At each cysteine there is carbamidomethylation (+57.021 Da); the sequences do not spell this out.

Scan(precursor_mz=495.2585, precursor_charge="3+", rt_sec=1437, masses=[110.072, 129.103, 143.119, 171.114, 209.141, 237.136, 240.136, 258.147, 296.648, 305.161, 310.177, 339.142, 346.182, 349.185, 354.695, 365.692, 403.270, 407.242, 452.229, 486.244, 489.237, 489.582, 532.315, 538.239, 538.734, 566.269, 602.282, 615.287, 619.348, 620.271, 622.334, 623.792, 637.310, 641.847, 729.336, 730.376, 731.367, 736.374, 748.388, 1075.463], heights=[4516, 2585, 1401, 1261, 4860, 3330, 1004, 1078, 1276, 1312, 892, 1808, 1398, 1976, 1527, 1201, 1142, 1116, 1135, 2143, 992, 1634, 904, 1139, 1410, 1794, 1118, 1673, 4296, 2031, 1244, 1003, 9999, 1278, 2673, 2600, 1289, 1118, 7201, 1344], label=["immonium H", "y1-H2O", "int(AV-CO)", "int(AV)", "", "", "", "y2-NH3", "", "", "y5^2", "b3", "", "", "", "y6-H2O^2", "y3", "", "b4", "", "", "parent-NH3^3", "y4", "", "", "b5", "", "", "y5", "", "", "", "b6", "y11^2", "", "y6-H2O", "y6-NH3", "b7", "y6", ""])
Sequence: SNHLNAVESEKQK, probability 99%
PTMs: none | Calculated mass: 1482.7427 Da | Error: +7.4 ppm | Source protein: Kinesin light chain 1 (KLC1, Q07866) | Location: 93-105 | Organism: Homo sapiens
Probably co-isolated: HVAVTNMNEHSSR, charge 3, m/z 494.57; its peaks: 237.14 -> b2, 349.19 -> y3, 407.24 -> b4, 486.24 -> y4, 615.29 -> y5, 622.33 -> b6, 729.34 -> y6, 1075.46 -> y9

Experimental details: Taxonomy: Homo sapiens. The data were collected using HCD fragmentation.